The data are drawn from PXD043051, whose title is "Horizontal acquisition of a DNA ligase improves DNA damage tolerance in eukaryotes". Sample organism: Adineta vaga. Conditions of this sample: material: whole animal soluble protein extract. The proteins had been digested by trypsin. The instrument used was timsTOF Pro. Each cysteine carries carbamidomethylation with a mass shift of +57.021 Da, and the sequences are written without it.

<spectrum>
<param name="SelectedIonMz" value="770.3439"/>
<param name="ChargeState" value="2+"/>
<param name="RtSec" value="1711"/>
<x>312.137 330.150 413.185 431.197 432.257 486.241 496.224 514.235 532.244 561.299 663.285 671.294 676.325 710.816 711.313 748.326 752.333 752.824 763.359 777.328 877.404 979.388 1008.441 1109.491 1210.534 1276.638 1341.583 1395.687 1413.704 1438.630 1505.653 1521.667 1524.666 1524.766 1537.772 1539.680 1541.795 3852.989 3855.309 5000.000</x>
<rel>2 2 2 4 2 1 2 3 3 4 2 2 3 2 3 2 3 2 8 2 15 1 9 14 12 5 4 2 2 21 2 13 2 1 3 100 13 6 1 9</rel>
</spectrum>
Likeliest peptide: TPMTTMNSDESVAR
Certainty: 99%
Modifications: none | Elemental formula: C60H102N18O25S2 | Bonds covered: 10 of 13 | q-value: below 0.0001
Peak labels: b3-18 = 312.137 | b3 = 330.150 | b4-18 = 413.185 | b4 = 431.197 | y4 = 432.257 | b5-18 = 514.235 | b5 = 532.244 | y5 = 561.299 | b6 = 663.285 | y12^2 = 671.294 | y6 = 676.325 | y13-18^2 = 710.816 | y13-17^2 = 711.313 | y7 = 763.359 | b7 = 777.328 | y8 = 877.404 | b9 = 979.388 | y9 = 1008.441 | y10 = 1109.491 | y11 = 1210.534 | y12 = 1341.583 | y13 = 1438.630 | p = 1539.680